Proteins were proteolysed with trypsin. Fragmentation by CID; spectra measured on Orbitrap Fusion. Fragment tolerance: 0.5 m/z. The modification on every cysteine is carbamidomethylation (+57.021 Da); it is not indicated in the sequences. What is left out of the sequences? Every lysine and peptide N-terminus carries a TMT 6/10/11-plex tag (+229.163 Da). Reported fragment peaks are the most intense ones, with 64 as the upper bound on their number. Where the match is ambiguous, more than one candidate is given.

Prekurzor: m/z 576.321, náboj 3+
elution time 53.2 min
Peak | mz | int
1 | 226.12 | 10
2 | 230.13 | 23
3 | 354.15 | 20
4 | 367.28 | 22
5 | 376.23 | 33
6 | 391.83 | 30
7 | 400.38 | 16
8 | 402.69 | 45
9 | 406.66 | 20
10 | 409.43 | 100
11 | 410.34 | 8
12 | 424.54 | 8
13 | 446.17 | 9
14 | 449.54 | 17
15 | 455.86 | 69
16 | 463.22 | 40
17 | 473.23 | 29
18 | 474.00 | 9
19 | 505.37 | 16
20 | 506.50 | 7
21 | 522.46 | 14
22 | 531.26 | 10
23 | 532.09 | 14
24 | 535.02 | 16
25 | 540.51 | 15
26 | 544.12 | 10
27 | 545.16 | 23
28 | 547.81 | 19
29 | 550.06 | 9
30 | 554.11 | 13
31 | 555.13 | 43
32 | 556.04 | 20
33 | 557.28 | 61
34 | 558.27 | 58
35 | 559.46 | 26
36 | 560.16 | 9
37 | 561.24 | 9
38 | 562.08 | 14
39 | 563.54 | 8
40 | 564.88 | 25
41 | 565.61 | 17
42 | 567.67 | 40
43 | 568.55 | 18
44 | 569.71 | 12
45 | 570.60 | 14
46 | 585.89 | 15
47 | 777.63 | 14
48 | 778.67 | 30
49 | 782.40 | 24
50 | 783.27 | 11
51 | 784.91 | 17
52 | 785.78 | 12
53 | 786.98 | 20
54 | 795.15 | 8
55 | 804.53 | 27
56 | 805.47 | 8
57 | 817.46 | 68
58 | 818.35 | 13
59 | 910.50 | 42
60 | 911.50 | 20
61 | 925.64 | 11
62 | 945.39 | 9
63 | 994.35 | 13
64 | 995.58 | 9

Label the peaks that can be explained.
y1 376.23, y2 505.37, y5 817.46, y5^2 409.43, y6^2 473.23, y8^2 585.89, b3 557.28, b5 782.40, b5^2 391.83, b6 910.50, b6^2 455.86, b8^2 547.81, p-18^3 570.60, b5+i 783.27, y5+i 818.35, b6+i 911.50

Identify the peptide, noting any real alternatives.
AQQPQQPSQEK
Confidence: 0.99